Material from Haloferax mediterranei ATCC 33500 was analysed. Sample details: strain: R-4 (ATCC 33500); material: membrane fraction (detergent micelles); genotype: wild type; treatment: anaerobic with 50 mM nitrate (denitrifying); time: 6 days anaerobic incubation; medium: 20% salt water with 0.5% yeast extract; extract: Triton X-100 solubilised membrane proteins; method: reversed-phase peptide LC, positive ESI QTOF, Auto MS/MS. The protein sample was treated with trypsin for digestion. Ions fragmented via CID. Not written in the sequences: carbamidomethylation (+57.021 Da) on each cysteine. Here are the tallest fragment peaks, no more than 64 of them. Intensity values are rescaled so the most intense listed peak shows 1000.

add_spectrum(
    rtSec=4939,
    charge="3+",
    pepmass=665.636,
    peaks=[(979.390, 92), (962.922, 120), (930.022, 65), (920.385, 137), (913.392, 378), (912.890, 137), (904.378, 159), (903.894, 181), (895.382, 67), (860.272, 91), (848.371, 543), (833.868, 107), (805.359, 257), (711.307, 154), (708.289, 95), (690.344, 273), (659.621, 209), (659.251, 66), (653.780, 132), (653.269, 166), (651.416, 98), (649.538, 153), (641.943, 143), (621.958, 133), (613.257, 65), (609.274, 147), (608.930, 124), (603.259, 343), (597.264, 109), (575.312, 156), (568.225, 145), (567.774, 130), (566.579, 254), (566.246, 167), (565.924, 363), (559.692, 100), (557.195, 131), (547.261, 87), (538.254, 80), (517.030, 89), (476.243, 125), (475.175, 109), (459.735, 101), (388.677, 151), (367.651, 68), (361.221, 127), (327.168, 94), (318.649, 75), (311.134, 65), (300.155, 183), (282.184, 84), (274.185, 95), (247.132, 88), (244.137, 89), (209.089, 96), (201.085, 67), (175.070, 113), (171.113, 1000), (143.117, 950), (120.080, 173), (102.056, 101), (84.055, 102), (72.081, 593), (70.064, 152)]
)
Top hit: AVEPLADVLEDDDVDSVR + a calcium ion in place of two protons (+37.947 Da) (site open), 0.90
Organism: Haloferax mediterranei
Peak labels: 70.064 = imm(P), 72.081 = imm(V), 102.056 = imm(E), 143.117 = a2, 171.113 = b2, 274.185 = y2, 300.155 = b3, 361.221 = y3, 476.243 = y4, 575.312 = y5, 608.930 = y16+++, 659.621 = p-H2O+++, 690.344 = y6, 805.359 = y7, 848.371 = y15++, 903.894 = y16-H2O++, 904.378 = y16-NH3++, 912.890 = y16++, 920.385 = y8